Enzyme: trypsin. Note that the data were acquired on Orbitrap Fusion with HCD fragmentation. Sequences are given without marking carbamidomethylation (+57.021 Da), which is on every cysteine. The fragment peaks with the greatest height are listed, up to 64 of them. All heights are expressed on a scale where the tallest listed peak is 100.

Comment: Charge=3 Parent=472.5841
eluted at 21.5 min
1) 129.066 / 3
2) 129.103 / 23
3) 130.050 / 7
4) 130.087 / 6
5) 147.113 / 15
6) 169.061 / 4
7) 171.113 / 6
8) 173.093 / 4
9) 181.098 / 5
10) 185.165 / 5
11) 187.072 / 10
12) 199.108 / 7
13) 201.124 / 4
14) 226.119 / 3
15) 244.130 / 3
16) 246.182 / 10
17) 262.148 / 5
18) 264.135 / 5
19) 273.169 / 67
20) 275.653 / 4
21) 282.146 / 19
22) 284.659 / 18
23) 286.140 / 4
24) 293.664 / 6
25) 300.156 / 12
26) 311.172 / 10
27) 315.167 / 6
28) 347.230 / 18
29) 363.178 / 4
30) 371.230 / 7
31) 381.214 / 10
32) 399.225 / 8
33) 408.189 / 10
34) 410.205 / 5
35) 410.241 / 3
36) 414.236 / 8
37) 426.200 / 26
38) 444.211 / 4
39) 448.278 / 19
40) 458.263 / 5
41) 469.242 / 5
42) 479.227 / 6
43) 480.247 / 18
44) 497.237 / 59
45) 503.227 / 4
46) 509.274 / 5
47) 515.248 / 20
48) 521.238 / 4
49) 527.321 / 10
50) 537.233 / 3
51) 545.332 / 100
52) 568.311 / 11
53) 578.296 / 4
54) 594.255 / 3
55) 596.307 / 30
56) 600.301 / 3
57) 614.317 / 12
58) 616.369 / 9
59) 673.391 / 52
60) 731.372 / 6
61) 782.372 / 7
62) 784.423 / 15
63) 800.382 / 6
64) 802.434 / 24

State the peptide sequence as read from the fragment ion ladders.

Precursor at m/z 472.5841 and 3+, hence neutral mass 1414.730 Da.

Stepping through the y ions from the C-terminus, beginning from water plus a proton (19.018):
y1 147.113: +128.095 = K
y2 246.182: +99.069 = V
y3 347.230: +101.048 = T
y4 448.278: +101.048 = T
y5 545.332: +97.054 = P
y6 616.369: +71.037 = A
y7 673.391: +57.022 = G
y8 802.434: +129.043 = E
Interval from the last y ion to the full peptide (MH+): 613.30 = a gap (residues unknown)

b series read N-terminus first; origin at a proton (1.007):
b ion 444.211: +443.204 = a gap (residues unknown)
b ion 515.248: +71.037 = A
b ion 614.317: +99.069 = V
b ion 800.382: +186.065 = a gap that could be W, or A + D, or E + G

These steps get as far as [443.204 Da]AVEGAPTTVK, leaving the gaps open.

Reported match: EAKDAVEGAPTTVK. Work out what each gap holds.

The gap of 443.204 is EAKD, calculated 443.202.
Whole peptide: calculated 1414.730 Da, measured 1414.730.

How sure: 0.99
Ion assignments: 129.066 = int(GA) | 129.103 = y1-H2O | 130.087 = y1-NH3 | 147.113 = y1 | 171.113 = int(AV) | 173.093 = a2 | 181.098 = int(PT-H2O) | 187.072 = int(DA) | 199.108 = int(PT) | 201.124 = int(TV) | 226.119 = int(GAP) | 244.130 = int(KD) | 246.182 = y2 | 273.169 = y5++ | 282.146 = int(AVE-H2O) | 286.140 = int(DAV) | 300.156 = int(AVE) | 311.172 = b3-H2O | 315.167 = int(AKD) | 347.230 = y3 | 363.178 = b7-H2O++ | 399.225 = int(PTTV) | 414.236 = int(KDAV) | 426.200 = b4-H2O | 444.211 = b4 | 448.278 = y4 | 497.237 = b5-H2O | 515.248 = b5 | 527.321 = y5-H2O | 545.332 = y5 | 596.307 = b6-H2O | 614.317 = b6 | 616.369 = y6 | 673.391 = y7 | 782.372 = b8-H2O | 784.423 = y8-H2O | 800.382 = b8 | 802.434 = y8